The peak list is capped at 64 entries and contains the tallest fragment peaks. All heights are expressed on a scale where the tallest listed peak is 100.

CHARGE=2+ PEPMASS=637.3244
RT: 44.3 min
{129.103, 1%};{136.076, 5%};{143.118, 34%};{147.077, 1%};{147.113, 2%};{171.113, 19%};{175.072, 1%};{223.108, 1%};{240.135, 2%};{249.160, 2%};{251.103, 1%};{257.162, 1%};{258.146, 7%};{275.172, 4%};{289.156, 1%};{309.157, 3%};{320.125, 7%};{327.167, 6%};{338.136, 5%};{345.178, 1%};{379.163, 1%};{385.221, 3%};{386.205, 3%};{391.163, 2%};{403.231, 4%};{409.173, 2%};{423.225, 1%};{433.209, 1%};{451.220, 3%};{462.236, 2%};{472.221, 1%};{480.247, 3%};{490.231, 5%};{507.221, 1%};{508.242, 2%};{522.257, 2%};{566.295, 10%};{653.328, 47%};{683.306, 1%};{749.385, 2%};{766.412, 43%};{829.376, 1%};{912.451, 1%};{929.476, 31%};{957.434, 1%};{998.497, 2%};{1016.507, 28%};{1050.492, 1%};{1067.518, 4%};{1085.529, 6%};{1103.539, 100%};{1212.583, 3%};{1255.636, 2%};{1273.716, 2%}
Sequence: AVSSYISYQQK (99%)
Modifications: none; Elemental formula: C57H88N14O19; Mass error: -0.6 ppm; Share of listed intensity explained: 92%; Bond coverage: 9 of 10; Protein match: CD99 antigen-like protein 2 (CD99L2, Q8TCZ2); Position in protein: 201-211; Species: Homo sapiens; Neutral mass: 1272.634 Da; Order not shown by the fragments: A1-V2
Ions assigned: 129.103 is y1-H2O | 136.076 is Y immonium | 143.118 is a2 | 147.077 is internal SS-CO | 147.113 is y1 | 171.113 is b2 | 175.072 is internal SS | 223.108 is internal SY-CO | 240.135 is b3-H2O | 251.103 is internal SY | 257.162 is y2-H2O | 258.146 is b3 | 275.172 is y2 | 320.125 is internal SSY-H2O | 327.167 is y5²⁺ | 338.136 is internal SSY | 345.178 is b4 | 379.163 is internal SYQ | 385.221 is y3-H2O | 386.205 is y3-NH3 | 403.231 is y3 | 451.220 is internal SSYI | 480.247 is a5 | 490.231 is b5-H2O | 507.221 is internal SYQQ | 508.242 is b5 | 566.295 is y4 | 653.328 is y5 | 749.385 is y6-NH3 | 766.412 is y6 | 912.451 is y7-NH3 | 929.476 is y7 | 998.497 is y8-H2O | 1016.507 is y8 | 1085.529 is y9-H2O | 1103.539 is y9

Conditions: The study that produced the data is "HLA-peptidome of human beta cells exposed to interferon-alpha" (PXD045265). Organism of origin: Homo sapiens. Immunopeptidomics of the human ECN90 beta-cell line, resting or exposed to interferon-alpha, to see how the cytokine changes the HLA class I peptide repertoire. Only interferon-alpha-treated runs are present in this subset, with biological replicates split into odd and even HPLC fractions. Sample conditions: strain: ECN90 beta-cell line; material: pancreatic beta cells; treatment: interferon-alpha; fraction: odd HPLC fractions pool. Sample preparation did not include digestion with a protease. Run on Q Exactive HF.